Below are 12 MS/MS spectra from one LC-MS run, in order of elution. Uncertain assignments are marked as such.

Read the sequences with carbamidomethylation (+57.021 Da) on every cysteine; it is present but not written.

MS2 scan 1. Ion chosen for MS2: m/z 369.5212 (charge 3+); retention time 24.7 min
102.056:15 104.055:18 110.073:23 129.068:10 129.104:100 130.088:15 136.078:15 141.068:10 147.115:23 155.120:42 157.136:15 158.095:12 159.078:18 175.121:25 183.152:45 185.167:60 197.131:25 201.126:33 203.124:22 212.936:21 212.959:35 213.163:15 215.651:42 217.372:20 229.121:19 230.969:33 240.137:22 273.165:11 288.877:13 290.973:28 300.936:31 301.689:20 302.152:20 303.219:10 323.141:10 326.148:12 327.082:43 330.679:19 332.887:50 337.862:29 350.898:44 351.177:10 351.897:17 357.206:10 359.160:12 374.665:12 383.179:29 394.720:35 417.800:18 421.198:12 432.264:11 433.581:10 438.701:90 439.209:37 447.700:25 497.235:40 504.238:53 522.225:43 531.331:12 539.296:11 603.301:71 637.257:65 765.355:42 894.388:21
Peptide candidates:
1) LVEKDYD(-h2o)DK	45%
2) LVEKDYDD(-h2o)K	45%
From protein: Extracellular electron transfer flavoprotein PplA (pplA, A0AAW9K6Z1)
Matched peaks for the leading candidate:
102.056 15 imm(E)
104.055 18 n/a
110.073 23 n/a
129.068 10 n/a
129.104 100 y1-H2O
130.088 15 y1-NH3
136.078 15 imm(Y)
141.068 10 n/a
147.115 23 y1
155.120 42 n/a
157.136 15 n/a
158.095 12 n/a
159.078 18 n/a
175.121 25 n/a
183.152 45 n/a
185.167 60 a2
197.131 25 n/a
201.126 33 n/a
203.124 22 n/a
212.936 21 n/a
212.959 35 n/a
213.163 15 b2
215.651 42 n/a
217.372 20 n/a
229.121 19 n/a
230.969 33 n/a
240.137 22 n/a
273.165 11 n/a
288.877 13 n/a
290.973 28 n/a
300.936 31 n/a
301.689 20 n/a
302.152 20 n/a
303.219 10 n/a
323.141 10 n/a
326.148 12 n/a
327.082 43 n/a
330.679 19 n/a
332.887 50 n/a
337.862 29 n/a
350.898 44 n/a
351.177 10 n/a
351.897 17 n/a
357.206 10 n/a
359.160 12 y3
374.665 12 y6-NH3^2
383.179 29 y6^2
394.720 35 n/a
417.800 18 n/a
421.198 12 n/a
432.264 11 n/a
433.581 10 n/a
438.701 90 y7-H2O^2
439.209 37 n/a
447.700 25 y7^2
497.235 40 y8^2
504.238 53 n/a
522.225 43 y4
531.331 12 n/a
539.296 11 n/a
603.301 71 n/a
637.257 65 y5
765.355 42 y6
894.388 21 y7

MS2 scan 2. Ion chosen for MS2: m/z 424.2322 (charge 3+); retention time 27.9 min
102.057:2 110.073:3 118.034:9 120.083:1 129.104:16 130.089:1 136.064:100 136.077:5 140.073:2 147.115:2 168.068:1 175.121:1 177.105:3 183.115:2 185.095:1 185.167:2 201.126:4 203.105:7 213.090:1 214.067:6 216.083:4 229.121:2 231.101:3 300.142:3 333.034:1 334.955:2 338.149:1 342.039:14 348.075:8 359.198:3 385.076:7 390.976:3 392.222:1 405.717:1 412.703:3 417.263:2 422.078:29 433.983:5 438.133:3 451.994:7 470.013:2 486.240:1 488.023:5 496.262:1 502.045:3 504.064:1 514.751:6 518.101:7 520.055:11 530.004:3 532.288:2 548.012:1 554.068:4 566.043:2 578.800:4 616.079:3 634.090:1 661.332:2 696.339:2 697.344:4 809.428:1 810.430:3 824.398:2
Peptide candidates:
1) LKGFYEDKNR with an M+1 precursor	90%
Intensity explained: 9%
From protein: YutD family protein (RAK27_00070, A0AAW9JXW3)
Matched peaks:
102.057 2 imm(E)
110.073 3 n/a
118.034 9 n/a
120.083 1 imm(F)
129.104 16 n/a
130.089 1 n/a
136.064 100 n/a
136.077 5 imm(Y)
140.073 2 n/a
147.115 2 n/a
168.068 1 n/a
175.121 1 y1
177.105 3 n/a
183.115 2 n/a
185.095 1 n/a
185.167 2 n/a
201.126 4 n/a
203.105 7 n/a
213.090 1 n/a
214.067 6 n/a
216.083 4 n/a
229.121 2 n/a
231.101 3 n/a
300.142 3 n/a
333.034 1 n/a
334.955 2 n/a
338.149 1 n/a
342.039 14 n/a
348.075 8 n/a
359.198 3 n/a
385.076 7 n/a
390.976 3 n/a
392.222 1 n/a
405.717 1 n/a
412.703 3 y6^2
417.263 2 y3
422.078 29 n/a
433.983 5 n/a
438.133 3 n/a
451.994 7 n/a
470.013 2 n/a
486.240 1 y7^2
488.023 5 n/a
496.262 1 n/a
502.045 3 n/a
504.064 1 n/a
514.751 6 y8^2
518.101 7 n/a
520.055 11 n/a
530.004 3 n/a
532.288 2 y4
548.012 1 n/a
554.068 4 n/a
566.043 2 n/a
578.800 4 y9^2
616.079 3 n/a
634.090 1 n/a
661.332 2 y5
696.339 2 n/a
697.344 4 n/a
809.428 1 n/a
810.430 3 n/a
824.398 2 y6

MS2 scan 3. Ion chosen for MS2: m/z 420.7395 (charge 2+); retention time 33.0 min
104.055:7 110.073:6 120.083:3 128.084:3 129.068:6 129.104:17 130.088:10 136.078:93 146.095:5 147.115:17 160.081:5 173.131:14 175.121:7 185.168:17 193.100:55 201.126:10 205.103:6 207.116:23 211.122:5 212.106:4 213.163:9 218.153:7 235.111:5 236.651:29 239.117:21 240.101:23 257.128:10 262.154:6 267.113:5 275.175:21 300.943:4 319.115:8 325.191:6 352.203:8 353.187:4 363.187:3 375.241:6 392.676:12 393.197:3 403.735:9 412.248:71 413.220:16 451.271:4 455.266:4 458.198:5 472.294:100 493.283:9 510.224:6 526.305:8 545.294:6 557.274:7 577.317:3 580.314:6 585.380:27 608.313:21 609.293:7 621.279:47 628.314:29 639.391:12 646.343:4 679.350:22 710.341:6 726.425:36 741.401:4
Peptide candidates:
1) VLAVEN(-nh3)GR	40%
2) other	60%
Matched peaks:
104.055 7 n/a
110.073 6 n/a
120.083 3 n/a
128.084 3 n/a
129.068 6 n/a
129.104 17 n/a
130.088 10 n/a
136.078 93 n/a
146.095 5 n/a
147.115 17 n/a
160.081 5 n/a
173.131 14 n/a
175.121 7 y1
185.168 17 a2
193.100 55 n/a
201.126 10 n/a
205.103 6 n/a
207.116 23 n/a
211.122 5 n/a
212.106 4 n/a
213.163 9 b2
218.153 7 n/a
235.111 5 n/a
236.651 29 n/a
239.117 21 n/a
240.101 23 n/a
257.128 10 n/a
262.154 6 n/a
267.113 5 n/a
275.175 21 n/a
300.943 4 n/a
319.115 8 n/a
325.191 6 n/a
352.203 8 n/a
353.187 4 n/a
363.187 3 n/a
375.241 6 n/a
392.676 12 n/a
393.197 3 n/a
403.735 9 n/a
412.248 71 n/a
413.220 16 n/a
451.271 4 n/a
455.266 4 n/a
458.198 5 n/a
472.294 100 n/a
493.283 9 n/a
510.224 6 n/a
526.305 8 n/a
545.294 6 n/a
557.274 7 y5
577.317 3 n/a
580.314 6 n/a
585.380 27 n/a
608.313 21 n/a
609.293 7 n/a
621.279 47 n/a
628.314 29 y6
639.391 12 n/a
646.343 4 n/a
679.350 22 n/a
710.341 6 n/a
726.425 36 n/a
741.401 4 y7

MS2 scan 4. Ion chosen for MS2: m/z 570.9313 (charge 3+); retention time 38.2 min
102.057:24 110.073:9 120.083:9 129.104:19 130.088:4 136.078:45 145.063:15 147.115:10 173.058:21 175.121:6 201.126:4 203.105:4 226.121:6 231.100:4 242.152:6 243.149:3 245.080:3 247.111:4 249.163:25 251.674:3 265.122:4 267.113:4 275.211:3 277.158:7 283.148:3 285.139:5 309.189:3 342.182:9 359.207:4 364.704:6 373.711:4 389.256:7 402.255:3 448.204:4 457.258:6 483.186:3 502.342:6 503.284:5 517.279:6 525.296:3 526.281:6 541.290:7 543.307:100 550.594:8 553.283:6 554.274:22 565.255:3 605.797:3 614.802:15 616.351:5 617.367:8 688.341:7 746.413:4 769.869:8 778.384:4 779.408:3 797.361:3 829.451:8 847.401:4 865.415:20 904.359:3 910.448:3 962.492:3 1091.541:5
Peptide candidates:
1) (carb)-EYFHETDEDINKK	90%
Intensity explained: 43%
Matched peaks:
102.057 24 imm(E)
110.073 9 imm(H)
120.083 9 imm(F)
129.104 19 y1-H2O
130.088 4 y1-NH3
136.078 45 imm(Y)
145.063 15 a1
147.115 10 y1
173.058 21 b1
175.121 6 n/a
201.126 4 n/a
203.105 4 n/a
226.121 6 n/a
231.100 4 n/a
242.152 6 n/a
243.149 3 n/a
245.080 3 n/a
247.111 4 n/a
249.163 25 n/a
251.674 3 y4^2
265.122 4 n/a
267.113 4 n/a
275.211 3 y2
277.158 7 n/a
283.148 3 n/a
285.139 5 n/a
309.189 3 y5^2
342.182 9 n/a
359.207 4 n/a
364.704 6 y6-H2O^2
373.711 4 y6^2
389.256 7 y3
402.255 3 n/a
448.204 4 int. YFH
457.258 6 n/a
483.186 3 n/a
502.342 6 y4
503.284 5 n/a
517.279 6 n/a
525.296 3 n/a
526.281 6 n/a
541.290 7 n/a
543.307 100 n/a
550.594 8 n/a
553.283 6 n/a
554.274 22 n/a
565.255 3 precursor-NH3^3
605.797 3 y10-H2O^2
614.802 15 y10^2
616.351 5 n/a
617.367 8 y5
688.341 7 y11^2
746.413 4 y6
769.869 8 y12^2
778.384 4 n/a
779.408 3 n/a
797.361 3 n/a
829.451 8 n/a
847.401 4 n/a
865.415 20 n/a
904.359 3 n/a
910.448 3 n/a
962.492 3 y8
1091.541 5 y9

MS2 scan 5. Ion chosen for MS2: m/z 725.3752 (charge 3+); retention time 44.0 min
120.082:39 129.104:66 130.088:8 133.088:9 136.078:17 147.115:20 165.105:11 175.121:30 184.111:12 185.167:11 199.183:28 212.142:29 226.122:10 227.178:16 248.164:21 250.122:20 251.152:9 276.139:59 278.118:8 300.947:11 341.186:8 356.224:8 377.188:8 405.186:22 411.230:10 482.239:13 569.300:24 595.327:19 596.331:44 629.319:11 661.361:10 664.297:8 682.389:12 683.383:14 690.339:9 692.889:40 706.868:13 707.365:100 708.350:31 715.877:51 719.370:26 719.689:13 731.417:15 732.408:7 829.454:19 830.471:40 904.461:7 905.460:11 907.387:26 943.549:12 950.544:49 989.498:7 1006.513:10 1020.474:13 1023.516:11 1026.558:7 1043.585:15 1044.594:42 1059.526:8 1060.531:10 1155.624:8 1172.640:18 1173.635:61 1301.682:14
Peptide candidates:
1) KNQLQDIANKINEESGSER with an M+1 precursor	45%
2) KNQLQDIAN(deam)KINEESGSER	5%
3) other	50%
Matched peaks for the leading candidate:
120.082 39 n/a
129.104 66 n/a
130.088 8 n/a
133.088 9 n/a
136.078 17 n/a
147.115 20 n/a
165.105 11 n/a
175.121 30 y1
184.111 12 n/a
185.167 11 n/a
199.183 28 n/a
212.142 29 n/a
226.122 10 b2-NH3
227.178 16 n/a
248.164 21 n/a
250.122 20 n/a
251.152 9 n/a
276.139 59 n/a
278.118 8 n/a
300.947 11 n/a
341.186 8 n/a
356.224 8 n/a
377.188 8 n/a
405.186 22 n/a
411.230 10 n/a
482.239 13 n/a
569.300 24 n/a
595.327 19 b5-NH3
596.331 44 b5-NH3 iso1
629.319 11 n/a
661.361 10 n/a
664.297 8 y6
682.389 12 n/a
683.383 14 n/a
690.339 9 n/a
692.889 40 n/a
706.868 13 n/a
707.365 100 n/a
708.350 31 n/a
715.877 51 n/a
719.370 26 precursor-NH3^3
719.689 13 n/a
731.417 15 n/a
732.408 7 n/a
829.454 19 n/a
830.471 40 n/a
904.461 7 n/a
905.460 11 n/a
907.387 26 y8
943.549 12 n/a
950.544 49 n/a
989.498 7 n/a
1006.513 10 n/a
1020.474 13 y9
1023.516 11 n/a
1026.558 7 n/a
1043.585 15 n/a
1044.594 42 n/a
1059.526 8 n/a
1060.531 10 n/a
1155.624 8 n/a
1172.640 18 n/a
1173.635 61 n/a
1301.682 14 n/a

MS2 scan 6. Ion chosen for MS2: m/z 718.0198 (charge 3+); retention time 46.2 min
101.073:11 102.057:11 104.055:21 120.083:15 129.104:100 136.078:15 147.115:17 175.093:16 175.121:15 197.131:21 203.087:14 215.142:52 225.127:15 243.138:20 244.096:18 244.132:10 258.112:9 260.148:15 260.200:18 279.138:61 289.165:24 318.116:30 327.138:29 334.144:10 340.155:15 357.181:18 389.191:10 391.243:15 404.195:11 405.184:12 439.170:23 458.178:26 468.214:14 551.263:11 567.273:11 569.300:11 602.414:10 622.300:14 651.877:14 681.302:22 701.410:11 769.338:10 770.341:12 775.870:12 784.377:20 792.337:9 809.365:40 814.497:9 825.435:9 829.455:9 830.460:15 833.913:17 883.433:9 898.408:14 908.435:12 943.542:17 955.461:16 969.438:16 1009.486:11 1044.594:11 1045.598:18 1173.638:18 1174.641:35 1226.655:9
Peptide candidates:
1) ELDQVQELADKAHHVCPY	90%
Intensity explained: 28%
From protein: Organic hydroperoxide resistance protein (RAK27_09545, A0AAW9K668)
Matched peaks:
101.073 11 imm(Q)
102.057 11 a1
104.055 21 n/a
120.083 15 n/a
129.104 100 n/a
136.078 15 imm(Y)
147.115 17 n/a
175.093 16 n/a
175.121 15 n/a
197.131 21 n/a
203.087 14 n/a
215.142 52 a2
225.127 15 b2-H2O
243.138 20 b2
244.096 18 n/a
244.132 10 n/a
258.112 9 n/a
260.148 15 n/a
260.200 18 n/a
279.138 61 y2
289.165 24 n/a
318.116 30 n/a
327.138 29 n/a
334.144 10 n/a
340.155 15 b3-H2O
357.181 18 int. LDQ
389.191 10 n/a
391.243 15 n/a
404.195 11 n/a
405.184 12 n/a
439.170 23 y3
458.178 26 n/a
468.214 14 b4-H2O
551.263 11 n/a
567.273 11 n/a
569.300 11 n/a
602.414 10 n/a
622.300 14 n/a
651.877 14 n/a
681.302 22 n/a
701.410 11 n/a
769.338 10 n/a
770.341 12 n/a
775.870 12 y13-NH3^2
784.377 20 y13^2
792.337 9 n/a
809.365 40 n/a
814.497 9 n/a
825.435 9 n/a
829.455 9 n/a
830.460 15 n/a
833.913 17 y14^2
883.433 9 n/a
898.408 14 n/a
908.435 12 n/a
943.542 17 n/a
955.461 16 y16^2
969.438 16 n/a
1009.486 11 b9-NH3
1044.594 11 n/a
1045.598 18 n/a
1173.638 18 n/a
1174.641 35 n/a
1226.655 9 n/a

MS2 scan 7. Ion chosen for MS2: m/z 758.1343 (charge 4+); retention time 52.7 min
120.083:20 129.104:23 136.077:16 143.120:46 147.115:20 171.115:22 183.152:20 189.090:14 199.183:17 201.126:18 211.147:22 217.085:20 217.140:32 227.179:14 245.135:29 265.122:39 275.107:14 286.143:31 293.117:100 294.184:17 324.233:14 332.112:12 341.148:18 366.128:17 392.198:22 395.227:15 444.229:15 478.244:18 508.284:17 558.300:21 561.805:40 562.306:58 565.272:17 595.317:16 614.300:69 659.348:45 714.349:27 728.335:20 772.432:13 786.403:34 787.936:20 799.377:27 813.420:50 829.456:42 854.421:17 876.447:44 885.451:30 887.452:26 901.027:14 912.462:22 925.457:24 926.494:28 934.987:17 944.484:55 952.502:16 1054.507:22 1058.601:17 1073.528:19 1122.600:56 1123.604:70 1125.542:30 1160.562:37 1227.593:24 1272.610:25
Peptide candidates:
1) KGLDGENVLGMAKEEPTVSEDGLTYTFK with an M+1 precursor	99%
Intensity explained: 32%
From protein: Peptide ABC transporter substrate-binding protein (RAK27_15790, A0AAW9JWV7)
Matched peaks:
120.083 20 imm(F)
129.104 23 y1-H2O
136.077 16 imm(Y)
143.120 46 n/a
147.115 20 y1
171.115 22 n/a
183.152 20 n/a
189.090 14 n/a
199.183 17 n/a
201.126 18 n/a
211.147 22 n/a
217.085 20 n/a
217.140 32 n/a
227.179 14 n/a
245.135 29 n/a
265.122 39 n/a
275.107 14 n/a
286.143 31 int. GLD
293.117 100 n/a
294.184 17 y2
324.233 14 n/a
332.112 12 int. SED
341.148 18 n/a
366.128 17 n/a
392.198 22 n/a
395.227 15 n/a
444.229 15 n/a
478.244 18 n/a
508.284 17 n/a
558.300 21 y4
561.805 40 n/a
562.306 58 n/a
565.272 17 n/a
595.317 16 n/a
614.300 69 n/a
659.348 45 y5
714.349 27 b7
728.335 20 n/a
772.432 13 y6
786.403 34 b15^2
787.936 20 n/a
799.377 27 n/a
813.420 50 b8
829.456 42 y7
854.421 17 n/a
876.447 44 b17-H2O^2
885.451 30 b17^2
887.452 26 n/a
901.027 14 n/a
912.462 22 n/a
925.457 24 n/a
926.494 28 n/a
934.987 17 b18^2
944.484 55 y8
952.502 16 n/a
1054.507 22 n/a
1058.601 17 n/a
1073.528 19 y9
1122.600 56 n/a
1123.604 70 n/a
1125.542 30 n/a
1160.562 37 y10
1227.593 24 n/a
1272.610 25 n/a

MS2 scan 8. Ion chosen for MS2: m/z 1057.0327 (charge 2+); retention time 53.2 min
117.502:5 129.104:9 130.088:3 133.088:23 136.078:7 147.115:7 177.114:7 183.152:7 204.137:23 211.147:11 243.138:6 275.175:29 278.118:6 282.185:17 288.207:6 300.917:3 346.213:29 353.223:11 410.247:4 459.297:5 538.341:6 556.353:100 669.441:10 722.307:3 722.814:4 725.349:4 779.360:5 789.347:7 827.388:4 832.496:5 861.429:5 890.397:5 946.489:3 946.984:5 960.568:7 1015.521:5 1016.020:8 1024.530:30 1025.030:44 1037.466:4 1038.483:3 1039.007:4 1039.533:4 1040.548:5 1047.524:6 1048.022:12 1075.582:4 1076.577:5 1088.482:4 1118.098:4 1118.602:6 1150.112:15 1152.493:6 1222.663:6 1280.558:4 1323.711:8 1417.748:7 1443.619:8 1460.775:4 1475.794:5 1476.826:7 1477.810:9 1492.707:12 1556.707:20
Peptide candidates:
1) GYGIM(ox)NHTFDQYLPLAAGK with an M+1 precursor	99%
Intensity explained: 76%
From protein: Large ribosomal subunit assembly factor BipA (typA, A0AAW9JUU0)
Matched peaks:
117.502 5 n/a
129.104 9 y1-H2O
130.088 3 y1-NH3
133.088 23 n/a
136.078 7 imm(Y)
147.115 7 y1
177.114 7 n/a
183.152 7 int. LP-CO
204.137 23 y2
211.147 11 int. LP
243.138 6 n/a
275.175 29 y3
278.118 6 b3
282.185 17 int. PLA
288.207 6 n/a
300.917 3 n/a
346.213 29 y4
353.223 11 int. PLAA
410.247 4 int. PLAAG
459.297 5 y5
538.341 6 n/a
556.353 100 y6
669.441 10 y7
722.307 3 b12^2
722.814 4 b12^2 iso1
725.349 4 b7-CH4SO
779.360 5 n/a
789.347 7 b7
827.388 4 b14^2
832.496 5 y8
861.429 5 y15^2
890.397 5 b8
946.489 3 y17^2
946.984 5 y17^2 iso1
960.568 7 y9
1015.521 5 n/a
1016.020 8 n/a
1024.530 30 precursor-CH4SO^2
1025.030 44 precursor-CH4SO^2 iso1
1037.466 4 b9
1038.483 3 n/a
1039.007 4 n/a
1039.533 4 n/a
1040.548 5 n/a
1047.524 6 precursor-H2O^2
1048.022 12 precursor-NH3^2
1075.582 4 n/a
1076.577 5 n/a
1088.482 4 n/a
1118.098 4 n/a
1118.602 6 n/a
1150.112 15 n/a
1152.493 6 b10
1222.663 6 y11
1280.558 4 b11
1323.711 8 y12
1417.748 7 n/a
1443.619 8 b12
1460.775 4 y13
1475.794 5 n/a
1476.826 7 n/a
1477.810 9 n/a
1492.707 12 b13-CH4SO
1556.707 20 b13

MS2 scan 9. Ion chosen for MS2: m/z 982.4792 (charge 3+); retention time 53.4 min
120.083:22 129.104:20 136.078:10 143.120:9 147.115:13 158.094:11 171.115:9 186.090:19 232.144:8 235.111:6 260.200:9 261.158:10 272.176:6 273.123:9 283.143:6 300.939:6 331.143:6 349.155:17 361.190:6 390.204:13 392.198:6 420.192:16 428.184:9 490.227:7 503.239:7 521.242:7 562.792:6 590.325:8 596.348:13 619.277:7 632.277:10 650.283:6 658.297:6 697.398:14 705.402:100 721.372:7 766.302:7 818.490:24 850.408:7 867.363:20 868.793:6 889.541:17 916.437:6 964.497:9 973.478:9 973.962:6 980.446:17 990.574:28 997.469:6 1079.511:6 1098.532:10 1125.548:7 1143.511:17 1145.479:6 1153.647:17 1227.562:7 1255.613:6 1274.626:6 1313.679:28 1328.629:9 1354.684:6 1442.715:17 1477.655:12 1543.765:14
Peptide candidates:
1) DGKPVVTPSQDMVLGNYYLTM(ox)EEEGR with an M+1 precursor	99%
Intensity explained: 24%
From protein: DNA-directed RNA polymerase subunit beta' (rpoC, A0AAW9JXY1)
Matched peaks:
120.083 22 n/a
129.104 20 n/a
136.078 10 imm(Y)
143.120 9 n/a
147.115 13 n/a
158.094 11 y1-NH3
171.115 9 n/a
186.090 19 n/a
232.144 8 y2
235.111 6 n/a
260.200 9 n/a
261.158 10 n/a
272.176 6 n/a
273.123 9 n/a
283.143 6 b3-H2O
300.939 6 n/a
331.143 6 n/a
349.155 17 n/a
361.190 6 y3
390.204 13 n/a
392.198 6 n/a
420.192 16 n/a
428.184 9 int. PSQD
490.227 7 y4
503.239 7 n/a
521.242 7 n/a
562.792 6 b11^2
590.325 8 n/a
596.348 13 b6
619.277 7 y5
632.277 10 n/a
650.283 6 n/a
658.297 6 int. PSQDMV
697.398 14 b7
705.402 100 n/a
721.372 7 n/a
766.302 7 n/a
818.490 24 n/a
850.408 7 n/a
867.363 20 y7
868.793 6 n/a
889.541 17 n/a
916.437 6 n/a
964.497 9 n/a
973.478 9 n/a
973.962 6 n/a
980.446 17 y8
990.574 28 n/a
997.469 6 n/a
1079.511 6 y9-CH4SO
1098.532 10 n/a
1125.548 7 n/a
1143.511 17 y9
1145.479 6 n/a
1153.647 17 n/a
1227.562 7 n/a
1255.613 6 b12
1274.626 6 n/a
1313.679 28 n/a
1328.629 9 n/a
1354.684 6 b13
1442.715 17 n/a
1477.655 12 y12
1543.765 14 n/a

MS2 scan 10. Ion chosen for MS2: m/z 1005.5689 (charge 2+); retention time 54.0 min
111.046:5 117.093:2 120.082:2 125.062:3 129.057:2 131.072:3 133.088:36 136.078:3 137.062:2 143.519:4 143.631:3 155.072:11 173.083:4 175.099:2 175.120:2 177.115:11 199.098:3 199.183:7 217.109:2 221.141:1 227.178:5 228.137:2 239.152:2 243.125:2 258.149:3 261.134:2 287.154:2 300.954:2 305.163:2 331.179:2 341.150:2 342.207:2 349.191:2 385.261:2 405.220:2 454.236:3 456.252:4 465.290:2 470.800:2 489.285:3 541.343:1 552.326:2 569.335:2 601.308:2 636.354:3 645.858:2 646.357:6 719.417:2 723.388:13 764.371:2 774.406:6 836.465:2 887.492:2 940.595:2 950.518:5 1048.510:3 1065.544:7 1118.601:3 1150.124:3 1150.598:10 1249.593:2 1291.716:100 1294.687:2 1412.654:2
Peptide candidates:
1) KHLPNKSGLFIGNSMPIR with an M+1 precursor	25%
2) KHLPN(deam)KSGLFIGNSMPIR	25%
3) other	50%
Matched peaks for the leading candidate:
111.046 5 n/a
117.093 2 n/a
120.082 2 imm(F)
125.062 3 n/a
129.057 2 n/a
131.072 3 n/a
133.088 36 n/a
136.078 3 n/a
137.062 2 n/a
143.519 4 n/a
143.631 3 n/a
155.072 11 n/a
173.083 4 n/a
175.099 2 n/a
175.120 2 y1
177.115 11 n/a
199.098 3 n/a
199.183 7 n/a
217.109 2 n/a
221.141 1 n/a
227.178 5 n/a
228.137 2 n/a
239.152 2 n/a
243.125 2 n/a
258.149 3 n/a
261.134 2 n/a
287.154 2 n/a
300.954 2 n/a
305.163 2 n/a
331.179 2 n/a
341.150 2 n/a
342.207 2 n/a
349.191 2 n/a
385.261 2 y3
405.220 2 n/a
454.236 3 n/a
456.252 4 n/a
465.290 2 n/a
470.800 2 n/a
489.285 3 n/a
541.343 1 n/a
552.326 2 n/a
569.335 2 n/a
601.308 2 n/a
636.354 3 n/a
645.858 2 n/a
646.357 6 y12^2
719.417 2 n/a
723.388 13 n/a
764.371 2 n/a
774.406 6 y7
836.465 2 n/a
887.492 2 y8
940.595 2 n/a
950.518 5 n/a
1048.510 3 n/a
1065.544 7 n/a
1118.601 3 n/a
1150.124 3 n/a
1150.598 10 n/a
1249.593 2 n/a
1291.716 100 y12
1294.687 2 n/a
1412.654 2 n/a

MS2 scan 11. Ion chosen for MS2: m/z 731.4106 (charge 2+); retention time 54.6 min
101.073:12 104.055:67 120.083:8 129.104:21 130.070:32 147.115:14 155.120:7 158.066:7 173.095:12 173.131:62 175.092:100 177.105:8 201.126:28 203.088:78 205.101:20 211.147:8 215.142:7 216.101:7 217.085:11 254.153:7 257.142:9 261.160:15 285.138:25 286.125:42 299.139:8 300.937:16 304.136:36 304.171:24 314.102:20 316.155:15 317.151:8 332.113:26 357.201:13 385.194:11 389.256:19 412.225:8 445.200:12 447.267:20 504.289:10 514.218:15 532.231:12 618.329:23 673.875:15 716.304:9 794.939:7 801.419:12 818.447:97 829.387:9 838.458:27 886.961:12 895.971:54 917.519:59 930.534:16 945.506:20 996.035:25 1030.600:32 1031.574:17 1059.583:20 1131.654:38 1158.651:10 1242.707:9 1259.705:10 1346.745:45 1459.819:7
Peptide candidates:
1) GFVVEGQTLAELAK	75%
2) other	25%
Matched peaks:
101.073 12 imm(Q)
104.055 67 n/a
120.083 8 imm(F)
129.104 21 y1-H2O
130.070 32 n/a
147.115 14 y1
155.120 7 n/a
158.066 7 n/a
173.095 12 n/a
173.131 62 n/a
175.092 100 n/a
177.105 8 a2
201.126 28 y2-NH3
203.088 78 n/a
205.101 20 b2
211.147 8 n/a
215.142 7 n/a
216.101 7 n/a
217.085 11 n/a
254.153 7 n/a
257.142 9 n/a
261.160 15 n/a
285.138 25 n/a
286.125 42 n/a
299.139 8 n/a
300.937 16 n/a
304.136 36 n/a
304.171 24 b3
314.102 20 n/a
316.155 15 n/a
317.151 8 n/a
332.113 26 n/a
357.201 13 n/a
385.194 11 n/a
389.256 19 n/a
412.225 8 n/a
445.200 12 n/a
447.267 20 n/a
504.289 10 n/a
514.218 15 n/a
532.231 12 n/a
618.329 23 n/a
673.875 15 n/a
716.304 9 n/a
794.939 7 n/a
801.419 12 n/a
818.447 97 n/a
829.387 9 n/a
838.458 27 n/a
886.961 12 n/a
895.971 54 n/a
917.519 59 n/a
930.534 16 y9
945.506 20 n/a
996.035 25 n/a
1030.600 32 n/a
1031.574 17 n/a
1059.583 20 y10
1131.654 38 n/a
1158.651 10 y11
1242.707 9 n/a
1259.705 10 n/a
1346.745 45 n/a
1459.819 7 n/a

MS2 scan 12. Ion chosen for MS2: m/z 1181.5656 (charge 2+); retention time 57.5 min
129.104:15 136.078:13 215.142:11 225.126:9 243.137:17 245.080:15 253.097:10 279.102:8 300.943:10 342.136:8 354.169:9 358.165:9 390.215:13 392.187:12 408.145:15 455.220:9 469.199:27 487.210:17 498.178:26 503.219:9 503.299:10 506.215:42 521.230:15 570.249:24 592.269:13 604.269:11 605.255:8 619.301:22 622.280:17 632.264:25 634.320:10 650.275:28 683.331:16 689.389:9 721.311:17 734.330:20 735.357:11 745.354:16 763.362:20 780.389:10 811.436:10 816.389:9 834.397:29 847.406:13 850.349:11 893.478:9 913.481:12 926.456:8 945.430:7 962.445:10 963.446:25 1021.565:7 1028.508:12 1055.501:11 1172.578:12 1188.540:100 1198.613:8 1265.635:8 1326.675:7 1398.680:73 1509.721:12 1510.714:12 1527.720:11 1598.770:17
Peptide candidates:
1) ELEDYLAEPIPEDIDIKDED with an M+1 precursor	99%
Intensity explained: 70%
From protein: Excisionase family DNA-binding protein (RAK27_06240, A0AAW9K4R5)
Matched peaks:
129.104 15 n/a
136.078 13 imm(Y)
215.142 11 a2
225.126 9 b2-H2O
243.137 17 b2
245.080 15 y2-H2O
253.097 10 n/a
279.102 8 int. DY
300.943 10 n/a
342.136 8 int. PED
354.169 9 b3-H2O
358.165 9 int. LED
390.215 13 n/a
392.187 12 int. DYL
408.145 15 int. EDY
455.220 9 int. IPED
469.199 27 b4-H2O
487.210 17 b4
498.178 26 n/a
503.219 9 n/a
503.299 10 n/a
506.215 42 y4
521.230 15 int. LEDY
570.249 24 int. PEDID
592.269 13 n/a
604.269 11 n/a
605.255 8 n/a
619.301 22 y5
622.280 17 a5
632.264 25 b5-H2O
634.320 10 n/a
650.275 28 b5
683.331 16 int. PEDIDI
689.389 9 n/a
721.311 17 n/a
734.330 20 y6
735.357 11 n/a
745.354 16 b6-H2O
763.362 20 b6
780.389 10 n/a
811.436 10 n/a
816.389 9 b7-H2O
834.397 29 b7
847.406 13 n/a
850.349 11 n/a
893.478 9 n/a
913.481 12 n/a
926.456 8 n/a
945.430 7 b8-H2O
962.445 10 y8
963.446 25 b8
1021.565 7 n/a
1028.508 12 n/a
1055.501 11 n/a
1172.578 12 n/a
1188.540 100 y10
1198.613 8 n/a
1265.635 8 n/a
1326.675 7 n/a
1398.680 73 y12
1509.721 12 y13-H2O
1510.714 12 y13-H2O iso1
1527.720 11 y13
1598.770 17 y14

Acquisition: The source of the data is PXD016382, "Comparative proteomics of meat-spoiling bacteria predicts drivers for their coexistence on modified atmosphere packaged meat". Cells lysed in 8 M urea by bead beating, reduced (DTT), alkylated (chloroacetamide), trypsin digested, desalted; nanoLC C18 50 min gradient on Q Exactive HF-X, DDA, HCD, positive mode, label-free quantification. The sample: material: bacterial cells; medium: meat simulation medium; time: exponential growth phase. Proteins were proteolysed with trypsin. Recorded with HCD fragmentation (instrument: Q Exactive HF-X).